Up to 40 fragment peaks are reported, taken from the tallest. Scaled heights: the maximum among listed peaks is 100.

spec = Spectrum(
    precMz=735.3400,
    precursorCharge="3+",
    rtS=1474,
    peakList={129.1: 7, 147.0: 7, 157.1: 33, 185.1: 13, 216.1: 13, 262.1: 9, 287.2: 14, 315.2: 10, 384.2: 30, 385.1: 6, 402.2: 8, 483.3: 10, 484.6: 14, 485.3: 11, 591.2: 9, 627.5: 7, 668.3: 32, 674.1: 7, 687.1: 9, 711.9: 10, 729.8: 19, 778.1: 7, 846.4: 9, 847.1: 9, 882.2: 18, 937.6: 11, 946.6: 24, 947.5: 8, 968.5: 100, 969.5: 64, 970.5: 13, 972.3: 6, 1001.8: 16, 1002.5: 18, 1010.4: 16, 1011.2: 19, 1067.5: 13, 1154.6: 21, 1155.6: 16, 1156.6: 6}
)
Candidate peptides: {"ALQEAHQQTLDDLQAEEDK with a sodium ion in place of a proton (+21.982 Da); the site is not settled": "90%"}
Measured neutral mass: 2202.998 Da
Labelled peaks: 129.1 is y1-H2O, 147.0 is y1, 157.1 is a2, 185.1 is b2, 262.1 is y2, 485.3 is y8++ or a5, 591.2 is y5, 668.3 is y17-H2O+++ or y17-NH3+++, 674.1 is y17+++, 687.1 is b12++, 711.9 is y18+++, 778.1 is y13++, 846.4 is y14++, 882.2 is y15++, 937.6 is y16-H2O++, 946.6 is y16++, 972.3 is b17++, 1010.4 is y17++

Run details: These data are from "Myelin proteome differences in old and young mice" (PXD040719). Taxon: Mus musculus. Sample conditions: strain: C57BL/6J; material: sciatic nerve myelin fraction (pooled nerves); extract: myelin isolated by sucrose gradient ultracentrifugation. Peptides were produced with trypsin as the protease. The instrument in this experiment was Orbitrap Fusion Lumos; ions were fragmented by HCD. MS2 resolution: low (0.5 m/z tolerance).